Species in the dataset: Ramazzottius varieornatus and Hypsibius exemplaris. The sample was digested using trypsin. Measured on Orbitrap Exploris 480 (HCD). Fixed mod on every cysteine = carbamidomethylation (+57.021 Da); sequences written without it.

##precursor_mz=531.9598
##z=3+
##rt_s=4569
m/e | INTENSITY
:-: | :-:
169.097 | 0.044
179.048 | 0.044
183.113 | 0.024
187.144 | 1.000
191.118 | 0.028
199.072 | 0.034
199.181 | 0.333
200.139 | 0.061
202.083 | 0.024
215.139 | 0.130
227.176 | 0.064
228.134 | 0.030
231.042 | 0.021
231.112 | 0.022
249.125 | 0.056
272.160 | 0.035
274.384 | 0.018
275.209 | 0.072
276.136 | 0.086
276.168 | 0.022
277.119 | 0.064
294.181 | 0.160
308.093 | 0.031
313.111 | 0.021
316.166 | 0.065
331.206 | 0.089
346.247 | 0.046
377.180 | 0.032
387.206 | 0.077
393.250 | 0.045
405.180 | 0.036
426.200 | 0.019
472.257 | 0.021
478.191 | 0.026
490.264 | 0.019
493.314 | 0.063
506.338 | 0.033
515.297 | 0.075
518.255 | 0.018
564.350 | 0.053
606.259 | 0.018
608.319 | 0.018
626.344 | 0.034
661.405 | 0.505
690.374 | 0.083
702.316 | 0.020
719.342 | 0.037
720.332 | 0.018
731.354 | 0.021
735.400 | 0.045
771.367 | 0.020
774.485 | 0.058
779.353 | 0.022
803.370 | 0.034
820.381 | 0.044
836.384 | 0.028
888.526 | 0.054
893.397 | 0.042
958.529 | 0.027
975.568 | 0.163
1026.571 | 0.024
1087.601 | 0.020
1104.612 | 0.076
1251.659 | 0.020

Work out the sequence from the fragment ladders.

Taking the precursor at m/z 531.9598 with its charge of 3+, we get a neutral mass of 1592.858 Da.

The y ions, taken from the C-terminus, build up from water plus a proton (19.018):
y2 275.209: +256.191 = maybe K + K
y3 346.247: +71.038 = A
y4 493.314: +147.067 = F
y5 564.350: +71.036 = A
y6 661.405: +97.055 = P
y7 774.485: +113.080 = L/I
y8 888.526: +114.041 = N
y9 975.568: +87.042 = S
y10 1104.612: +129.044 = E
Remaining mass between the last y ion and MH+: 489.25 = an unassigned stretch

b-ion ladder, read starting at the N-terminus, from a single proton (1.007):
b2 215.139: +214.132 = perhaps L/I + T (order unknown)
b3 272.160: +57.021 = G
b5 490.264: +218.104 = perhaps A + F (order unknown)
b ion 820.381: +330.117 = an unassigned stretch

So far the sequence reads <gap 214.132>G<gap 218.104>ESNLPAFA<gap 256.191>, with masses in place of the unread parts. Any L could be I.

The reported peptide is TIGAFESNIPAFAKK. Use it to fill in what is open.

214.132: TI, 214.132 by calculation
218.104: AF, 218.106 by calculation
256.191: KK, 256.190 by calculation
The peptide's calculated mass is 1592.856 Da.

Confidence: 99%
Annotated peaks: 187.144 is a2, 661.405 is y6, 975.568 is y9, 215.139 is b2, 331.206 is y6++, 276.136 is int(GAF), 690.374 is y13++, 387.206 is int(PAFA), 1104.612 is y10, 515.297 is int(PAFAK), 275.209 is y2, 316.166 is int(PAF), 277.119 is int(FE), 493.314 is y4, 200.139 is int(AK), 774.485 is y7, 249.125 is int(FE-CO), 888.526 is y8, 564.350 is y5, 346.247 is y3, 820.381 is b8, 169.097 is int(PA), 405.180 is int(GAFE), 272.160 is b3, 803.370 is b8-NH3, 626.344 is y11++, 228.134 is int(NI), 958.529 is y9-NH3, 478.191 is int(FESN), 202.083 is int(SN), 472.257 is b5-H2O, 1251.659 is y11, 490.264 is b5